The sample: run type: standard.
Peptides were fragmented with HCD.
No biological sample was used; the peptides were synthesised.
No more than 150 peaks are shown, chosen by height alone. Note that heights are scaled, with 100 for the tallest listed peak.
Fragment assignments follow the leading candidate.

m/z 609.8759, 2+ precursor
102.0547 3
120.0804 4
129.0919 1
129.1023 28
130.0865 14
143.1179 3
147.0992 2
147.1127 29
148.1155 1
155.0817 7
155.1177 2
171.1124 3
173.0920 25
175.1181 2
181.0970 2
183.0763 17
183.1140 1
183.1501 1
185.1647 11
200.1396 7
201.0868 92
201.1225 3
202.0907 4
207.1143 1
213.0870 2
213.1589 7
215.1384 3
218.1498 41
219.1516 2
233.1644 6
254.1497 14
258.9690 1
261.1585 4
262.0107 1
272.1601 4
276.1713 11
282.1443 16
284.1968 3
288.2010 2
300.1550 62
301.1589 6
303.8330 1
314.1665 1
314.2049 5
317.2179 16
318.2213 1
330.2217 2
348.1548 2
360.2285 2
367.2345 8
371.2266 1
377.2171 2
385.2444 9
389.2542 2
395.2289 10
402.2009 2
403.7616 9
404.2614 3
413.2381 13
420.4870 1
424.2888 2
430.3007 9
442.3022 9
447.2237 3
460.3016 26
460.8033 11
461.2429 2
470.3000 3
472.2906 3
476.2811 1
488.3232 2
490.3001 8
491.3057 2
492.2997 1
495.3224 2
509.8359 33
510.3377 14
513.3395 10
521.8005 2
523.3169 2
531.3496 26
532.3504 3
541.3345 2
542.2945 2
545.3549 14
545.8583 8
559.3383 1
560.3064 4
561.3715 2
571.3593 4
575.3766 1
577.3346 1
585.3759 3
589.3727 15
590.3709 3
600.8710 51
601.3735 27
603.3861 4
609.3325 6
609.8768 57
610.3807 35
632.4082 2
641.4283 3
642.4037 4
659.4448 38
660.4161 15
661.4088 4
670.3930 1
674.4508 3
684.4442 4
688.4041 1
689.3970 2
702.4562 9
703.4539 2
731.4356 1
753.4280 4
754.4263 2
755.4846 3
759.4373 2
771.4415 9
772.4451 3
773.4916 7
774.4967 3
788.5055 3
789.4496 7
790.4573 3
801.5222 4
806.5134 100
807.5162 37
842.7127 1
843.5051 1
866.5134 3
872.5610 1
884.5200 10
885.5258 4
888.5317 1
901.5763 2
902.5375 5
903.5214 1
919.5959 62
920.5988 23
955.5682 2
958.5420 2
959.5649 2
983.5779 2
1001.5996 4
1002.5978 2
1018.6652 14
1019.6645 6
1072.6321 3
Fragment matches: 147.1127: y1 +K; 218.1498: y2 +A; 317.2179: y3 +V; 430.3007: y4 +I; 531.3496: y5 +T; 659.4448: y6 +K; 330.2217: y6 2+; 806.5134: y7 +F; 403.7616: y7 2+; 919.5959: y8 +I; 460.3016: y8 2+; 1018.6652: y9 +V; 509.8359: y9 2+; 545.3549: y10 2+ +A; 201.0868: b2 +EA; 300.1550: b3 +V; 413.2381: b4 +I; 560.3064: b5 +F; 688.4041: b6 +K; 789.4496: b7 +T; 395.2289: b7 2+; 902.5375: b8 +I; 1001.5996: b9 +V; 1072.6321: b10 +A; 129.1023: y1-H2O; 130.0865: y1-NH3; 200.1396: y2-H2O; 201.1225: y2-NH3; 513.3395: y5-H2O; 641.4283: y6-H2O; 788.5055: y7-H2O; 183.0763: b2-H2O; 282.1443: b3-H2O; 542.2945: b5-H2O; 670.3930: b6-H2O; 771.4415: b7-H2O; 884.5200: b8-H2O; 492.2997: b9-H2O 2+; 102.0547: a1; 173.0920: a2; 272.1601: a3; 385.2444: a4; 600.8710: p-H2O 2+; 609.8768: p 2+; 143.1179: internal AV-CO; 171.1124: internal AV; 185.1647: internal VI-CO; 213.1589: internal VI; 215.1384: internal TI; 233.1644: internal IF-CO; 261.1585: internal IF; 276.1713: internal FK; 284.1968: internal AVI; 314.2049: internal TIV; 360.2285: internal VIF; 377.2171: internal FKT; 389.2542: internal IFK; 442.3022: internal KTIV; 488.3232: internal VIFK; 490.3001: internal IFKT; 120.0804: imm F; 148.1155: y1 13C; 202.0907: b2 13C; 219.1516: y2 13C; 301.1589: b3 13C; 318.2213: y3 13C; 404.2614: y7 2+ 13C; 460.8033: y8 2+ 13C; 491.3057: internal IFKT 13C; 510.3377: y9 2+ 13C; 532.3504: y5 13C; 545.8583: y10 2+ 13C; 601.3735: p-H2O 2+ 13C; 610.3807: p 2+ 13C; 772.4451: b7-H2O 13C; 790.4573: b7 13C; 807.5162: y7 13C; 885.5258: b8-H2O 13C; 920.5988: y8 13C; 1002.5978: b9 13C; 1019.6645: y9 13C
Call: EAVIFKTIVAK (0.99)
PTMs: none
Calculated mass: 1217.7384 Da
Precursor mass error: -0.9 ppm
Matched intensity: 85%
Bond coverage: 10 of 10
Precursor neutral mass: 1217.737 Da
Residues the ladder does not order: none